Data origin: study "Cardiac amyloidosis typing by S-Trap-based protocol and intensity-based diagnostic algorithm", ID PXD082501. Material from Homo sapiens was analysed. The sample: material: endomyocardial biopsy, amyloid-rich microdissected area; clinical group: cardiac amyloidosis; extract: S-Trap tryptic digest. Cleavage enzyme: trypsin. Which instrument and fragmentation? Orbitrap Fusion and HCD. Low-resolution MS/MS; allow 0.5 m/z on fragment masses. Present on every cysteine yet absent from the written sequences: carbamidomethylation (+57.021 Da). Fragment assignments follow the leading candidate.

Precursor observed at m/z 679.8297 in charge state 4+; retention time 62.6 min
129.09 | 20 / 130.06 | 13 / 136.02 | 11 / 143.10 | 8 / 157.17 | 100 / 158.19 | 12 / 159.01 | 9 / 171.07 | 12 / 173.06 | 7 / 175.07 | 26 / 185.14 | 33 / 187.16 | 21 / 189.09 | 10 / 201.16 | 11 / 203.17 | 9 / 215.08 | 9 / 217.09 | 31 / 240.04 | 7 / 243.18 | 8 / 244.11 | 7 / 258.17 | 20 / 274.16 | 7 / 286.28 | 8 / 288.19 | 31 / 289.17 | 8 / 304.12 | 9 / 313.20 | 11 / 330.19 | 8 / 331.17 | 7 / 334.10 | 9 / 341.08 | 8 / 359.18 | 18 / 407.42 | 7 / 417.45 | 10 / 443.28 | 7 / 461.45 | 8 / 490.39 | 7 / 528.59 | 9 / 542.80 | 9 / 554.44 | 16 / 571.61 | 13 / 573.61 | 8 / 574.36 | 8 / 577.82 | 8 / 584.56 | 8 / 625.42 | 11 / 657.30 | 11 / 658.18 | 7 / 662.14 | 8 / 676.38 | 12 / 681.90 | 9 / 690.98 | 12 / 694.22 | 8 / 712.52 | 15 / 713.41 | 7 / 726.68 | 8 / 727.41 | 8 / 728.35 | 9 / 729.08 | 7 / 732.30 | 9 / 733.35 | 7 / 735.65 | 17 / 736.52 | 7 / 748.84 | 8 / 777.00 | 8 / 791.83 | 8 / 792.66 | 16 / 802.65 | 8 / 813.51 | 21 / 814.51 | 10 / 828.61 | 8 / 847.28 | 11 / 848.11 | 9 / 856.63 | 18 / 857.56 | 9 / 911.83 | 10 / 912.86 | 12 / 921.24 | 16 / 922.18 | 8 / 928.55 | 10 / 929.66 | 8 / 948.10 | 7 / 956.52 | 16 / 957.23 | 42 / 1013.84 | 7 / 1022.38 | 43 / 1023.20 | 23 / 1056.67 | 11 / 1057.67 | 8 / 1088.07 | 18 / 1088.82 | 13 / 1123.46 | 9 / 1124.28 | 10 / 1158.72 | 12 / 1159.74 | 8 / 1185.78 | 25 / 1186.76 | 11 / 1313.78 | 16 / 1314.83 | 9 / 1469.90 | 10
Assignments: y3 +LER (417.45), y4 +H (554.44), y5 +A (625.42), y6 +S (712.52), y7 +T (813.51), y7^2 (407.42), y8 +D (928.55), y9 +Q (1056.67), y10 +E (1185.78), y11 +K (1313.78), y12 +K(fo) (1469.90), y12^2 (735.65), y14^2 +EL (856.63), y14^3 (571.61), y15^2 +E (921.24), y16^2 +A (956.52), y17^2 +M (1022.38), y19^2 +AM (1123.46), y20^2 +A (1158.72), b2 +AI (185.14), y12-H2O^2 (726.68), a2 or y1-H2O (157.17), y6 isotope (713.41), y7 isotope (814.51), y9 isotope (1057.67), y10 isotope (1186.76), y11 isotope (1314.83)
Matches: {"AITDAAMMAEELK(fo)KEQDTSAHLER": "85%", "AITDAAMMAEELKK(fo)EQDTSAHLER": "5%"}
Molecular formula: C112H186N32O42S2; Theoretical neutral mass: 2715.2844 Da; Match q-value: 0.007; Observed mass: 2715.290 Da; Order not fixed by the main ion series: A1-I2, T3-D4, A6-M7, E11-L12, L22-R24